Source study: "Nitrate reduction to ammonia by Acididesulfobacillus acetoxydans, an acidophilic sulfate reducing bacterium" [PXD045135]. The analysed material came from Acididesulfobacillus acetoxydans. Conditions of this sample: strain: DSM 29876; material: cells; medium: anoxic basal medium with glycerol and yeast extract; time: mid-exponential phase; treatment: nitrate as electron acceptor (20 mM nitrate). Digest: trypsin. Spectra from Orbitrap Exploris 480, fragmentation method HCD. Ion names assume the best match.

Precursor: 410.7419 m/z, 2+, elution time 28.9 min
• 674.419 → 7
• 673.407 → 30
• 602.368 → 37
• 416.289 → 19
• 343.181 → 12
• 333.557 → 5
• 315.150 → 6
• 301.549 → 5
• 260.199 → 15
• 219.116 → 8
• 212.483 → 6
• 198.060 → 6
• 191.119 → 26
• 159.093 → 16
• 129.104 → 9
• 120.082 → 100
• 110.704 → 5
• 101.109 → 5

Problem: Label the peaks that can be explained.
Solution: y(2) 260.199; y(4) 416.289; y(5) 602.368; y(6) 673.407; b(2) 219.116; y(1)-H2O 129.104; a(2) 191.119; int. AWG 315.150; int. WGV 343.181; imm. K 101.109; imm. F 120.082; imm. W 159.093

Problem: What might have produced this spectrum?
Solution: FAWGVLK
Assignment confidence: very high, 99%
Other contenders: -